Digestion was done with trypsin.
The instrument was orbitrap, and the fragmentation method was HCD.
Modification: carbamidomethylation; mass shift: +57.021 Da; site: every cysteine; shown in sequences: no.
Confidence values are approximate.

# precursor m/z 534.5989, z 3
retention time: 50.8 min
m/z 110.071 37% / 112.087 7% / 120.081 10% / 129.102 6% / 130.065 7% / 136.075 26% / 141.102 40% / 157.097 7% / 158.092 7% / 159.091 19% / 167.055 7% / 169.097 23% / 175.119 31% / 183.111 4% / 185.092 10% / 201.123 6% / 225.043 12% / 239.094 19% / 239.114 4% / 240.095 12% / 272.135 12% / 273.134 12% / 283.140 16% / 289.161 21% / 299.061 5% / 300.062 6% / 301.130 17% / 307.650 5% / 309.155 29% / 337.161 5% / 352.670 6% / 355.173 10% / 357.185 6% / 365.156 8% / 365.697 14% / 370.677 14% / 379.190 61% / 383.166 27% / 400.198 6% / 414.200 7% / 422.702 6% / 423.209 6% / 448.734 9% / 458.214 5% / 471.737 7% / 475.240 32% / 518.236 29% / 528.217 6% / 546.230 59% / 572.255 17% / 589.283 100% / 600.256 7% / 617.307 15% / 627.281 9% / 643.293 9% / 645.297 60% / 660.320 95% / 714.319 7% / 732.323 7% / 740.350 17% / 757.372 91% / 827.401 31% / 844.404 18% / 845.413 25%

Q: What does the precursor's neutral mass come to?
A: The value is 1600.775 Da, the product of (m/z − 1.00728) and 3.

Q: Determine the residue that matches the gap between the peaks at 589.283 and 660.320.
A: The residue mass of alanine (A) is 71.037, which matches the gap of 71.037.

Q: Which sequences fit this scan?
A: {"SGTHYVLSPANWNR": 0.99}

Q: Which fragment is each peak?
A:
589.283 y4
660.320 y5
757.372 y6
379.190 y6++
645.297 b6
546.230 b5
141.102 int PA-CO
110.071 immonium H
475.240 y3
175.119 y1
827.401 b8-H2O
518.236 a5
383.166 b4
136.075 immonium Y
845.413 b8
169.097 int PA
289.161 y2
159.091 immonium W
844.404 y7
301.130 int HY
572.255 y4-NH3
740.350 y6-NH3
283.140 int PAN
617.307 a6
370.677 y6-NH3++
272.135 y2-NH3
273.134 int HY-CO
355.173 a4
185.092 int SP
643.293 y5-NH3
627.281 b6-H2O
365.156 b4-H2O
157.097 int SP-CO
471.737 b9++
112.087 immonium R-NH3
158.092 y1-NH3
201.123 int LS
423.209 b8++
528.217 b5-H2O
400.198 int HYV
422.702 y7++
458.214 y3-NH3
183.111 int LS-H2O
239.114 int TH